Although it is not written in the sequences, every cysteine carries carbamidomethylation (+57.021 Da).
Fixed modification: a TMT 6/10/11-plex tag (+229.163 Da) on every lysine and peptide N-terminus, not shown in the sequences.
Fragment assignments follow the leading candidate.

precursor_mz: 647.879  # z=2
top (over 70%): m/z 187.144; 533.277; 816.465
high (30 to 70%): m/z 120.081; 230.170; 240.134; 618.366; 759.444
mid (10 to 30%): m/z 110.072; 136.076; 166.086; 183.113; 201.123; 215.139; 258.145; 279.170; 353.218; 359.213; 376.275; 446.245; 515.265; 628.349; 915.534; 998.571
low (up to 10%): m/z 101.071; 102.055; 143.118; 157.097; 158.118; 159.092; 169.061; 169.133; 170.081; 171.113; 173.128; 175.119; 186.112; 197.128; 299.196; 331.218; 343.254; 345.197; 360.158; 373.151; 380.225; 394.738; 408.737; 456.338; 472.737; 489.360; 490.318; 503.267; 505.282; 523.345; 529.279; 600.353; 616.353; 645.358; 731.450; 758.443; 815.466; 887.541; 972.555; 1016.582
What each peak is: 166.086: y1+ +F, 279.170: y2+ +L, 359.213: b1+ +E, 446.245: b2+ +S, 533.277: b3+ +S, 759.444: b5+ +II, 816.465: b6+ +G, 915.534: b7+ +V, 1016.582: b8+ +T, 515.265: b3-H2O+, 628.349: b4-H2O+, 998.571: b8-H2O+, 331.218: a1+, 505.282: a3+, 731.450: a5+, 887.541: a7+, 143.118: int IG-CO, 157.097: int GV, 171.113: int IG, 173.128: int SI-CO, 183.113: int SI-H2O, 187.144: int TL-CO, 197.128: int TL-H2O, 201.123: int SI, 215.139: int TL, 240.134: int GVT-H2O, 258.145: int GVT, 102.055: E immonium, 120.081: F immonium, 230.170: whole tag
First choice: ESSIIGVTLF
Conf.: 99%
PTMs: only the fixed ones
Theoretical neutral mass: 1293.7383 Da
Explained intensity: 76%
Bonds covered: 8 of 9
Source protein: Quinone oxidoreductase (CRYZ, Q08257)
Taxon: Homo sapiens
Order not fixed by the main ion series: none

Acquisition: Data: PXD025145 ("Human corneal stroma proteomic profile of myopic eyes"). The sample derives from Homo sapiens. Experimental condition: run type: fraction series; material: corneal stroma tissue (surgical lenticule); clinical group: myopia; tmt channels: low myopia (3 pools) and high myopia (3 pools); fraction: fraction 8. Peptides were produced with trypsin as the protease. MS instrument: Q Exactive | fragmentation: HCD.